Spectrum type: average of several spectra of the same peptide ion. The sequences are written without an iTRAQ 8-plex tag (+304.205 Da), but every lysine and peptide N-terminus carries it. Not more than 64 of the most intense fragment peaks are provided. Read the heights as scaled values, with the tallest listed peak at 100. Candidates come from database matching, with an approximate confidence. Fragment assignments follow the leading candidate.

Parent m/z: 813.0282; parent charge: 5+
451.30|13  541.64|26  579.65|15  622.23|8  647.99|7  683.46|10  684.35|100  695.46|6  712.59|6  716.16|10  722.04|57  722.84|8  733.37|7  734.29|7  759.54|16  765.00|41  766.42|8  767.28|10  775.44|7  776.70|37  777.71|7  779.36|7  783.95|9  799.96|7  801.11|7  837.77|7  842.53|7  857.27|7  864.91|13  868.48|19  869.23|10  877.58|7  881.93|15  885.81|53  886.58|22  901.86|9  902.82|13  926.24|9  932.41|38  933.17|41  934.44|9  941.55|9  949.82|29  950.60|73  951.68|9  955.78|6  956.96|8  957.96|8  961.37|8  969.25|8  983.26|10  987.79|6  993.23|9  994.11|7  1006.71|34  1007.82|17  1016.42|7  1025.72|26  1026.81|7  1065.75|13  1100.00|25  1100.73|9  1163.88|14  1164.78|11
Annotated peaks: y_1 (451.30), y_3 (695.46), y_4 (842.53), y_11²⁺ (799.96), y_13²⁺ (885.81), y_14²⁺ (949.82), y_15²⁺ (1006.71), y_16²⁺ (1100.00), b_6²⁺ (647.99), b_7²⁺ (712.59), b_8²⁺ (776.70), b_10²⁺ (868.48), b_11²⁺ (932.41), b_12²⁺ (1025.72)
Candidate sequences:
1) KIEDSIEQAIQWLEGNQLAEADEFEDK, probability 0.99
Modified residues: only the fixed ones | Monoisotopic mass: 4060.1045 Da | Matched intensity: 29% | Organism: Arabidopsis thaliana

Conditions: Source organism: Arabidopsis thaliana. Fragment ions were generated by CID. Fragment masses are of low resolution, good to about 0.5 m/z.